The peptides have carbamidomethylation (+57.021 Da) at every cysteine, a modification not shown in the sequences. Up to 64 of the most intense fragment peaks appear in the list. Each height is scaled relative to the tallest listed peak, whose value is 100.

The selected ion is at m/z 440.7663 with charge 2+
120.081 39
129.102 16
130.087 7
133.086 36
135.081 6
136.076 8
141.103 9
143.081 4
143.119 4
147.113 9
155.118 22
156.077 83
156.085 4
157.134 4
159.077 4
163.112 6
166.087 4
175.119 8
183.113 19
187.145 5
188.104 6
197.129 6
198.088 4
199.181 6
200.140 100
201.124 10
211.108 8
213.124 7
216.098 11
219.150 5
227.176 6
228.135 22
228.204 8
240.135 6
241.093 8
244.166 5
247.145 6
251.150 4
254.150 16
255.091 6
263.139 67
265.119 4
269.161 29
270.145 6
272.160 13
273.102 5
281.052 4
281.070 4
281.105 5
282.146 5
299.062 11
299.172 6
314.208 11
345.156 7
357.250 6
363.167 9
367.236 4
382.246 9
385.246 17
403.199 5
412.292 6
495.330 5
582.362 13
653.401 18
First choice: NLASLLLH (confident, 99%)
Monoisotopic mass: 879.5178 Da; Intensity explained: 44%; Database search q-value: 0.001; Neutral mass: 879.518 Da; Order not fixed by the main ion series: N1-L2
Labelled peaks:
* 156.077 = y1
* 200.140 = a2
* 211.108 = b2-NH3
* 228.135 = b2
* 251.150 = y2-H2O
* 254.150 = internal LAS-H2O
* 269.161 = y2
* 272.160 = internal LAS
* 282.146 = b3-NH3
* 299.172 = b3
* 314.208 = internal SLL
* 382.246 = y3
* 385.246 = internal LASL
* 495.330 = y4
* 582.362 = y5
* 653.401 = y6

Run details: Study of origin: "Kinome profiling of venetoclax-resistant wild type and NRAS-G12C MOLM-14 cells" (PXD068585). Sample origin: Homo sapiens. Conditions of this sample: strain: MOLM-14; material: cells; genotype: NRAS G12C; extract: multiplexed kinase inhibitor bead enrichment. The peptides come from proteins digested with trypsin. Acquisition: HCD on Q Exactive HF.